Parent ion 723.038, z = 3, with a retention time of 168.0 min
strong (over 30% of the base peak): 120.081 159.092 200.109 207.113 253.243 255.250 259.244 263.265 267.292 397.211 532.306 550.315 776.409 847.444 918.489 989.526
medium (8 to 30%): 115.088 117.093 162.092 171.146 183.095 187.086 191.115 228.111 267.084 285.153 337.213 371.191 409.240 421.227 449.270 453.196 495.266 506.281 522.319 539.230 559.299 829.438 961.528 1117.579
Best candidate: [TMTpro]-GSTPEAAAQVVQWVSFAD
Estimated confidence: probable
Competing matches: -
Formula: C91[13C]7H148N22[15N]2O31 | Theoretical neutral mass: 2166.0918 Da | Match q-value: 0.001 | Measured neutral mass: 2166.092 Da
Assigned peaks: Imm-F (120.081) | Imm-W (159.092) | b2+ (449.270) | a3+ (522.319) | b3-H2O+ (532.306) | b3+ (550.315) | b5+ (776.409) | b6-H2O+ (829.438) | b6+ (847.444) | b7+ (918.489) | a8+ (961.528) | b8+ (989.526) | b9+ (1117.579)

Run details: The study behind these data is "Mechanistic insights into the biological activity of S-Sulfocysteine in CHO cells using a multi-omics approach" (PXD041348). Taxon: Cricetulus griseus. Recorded for this sample: run type: fraction series; strain: CHO-K1 GS; material: cells; extract: tryptic peptides, high pH reversed-phase fraction; fraction: fraction 3. The peptides result from digestion with trypsin. Spectrometer: timsTOF Pro.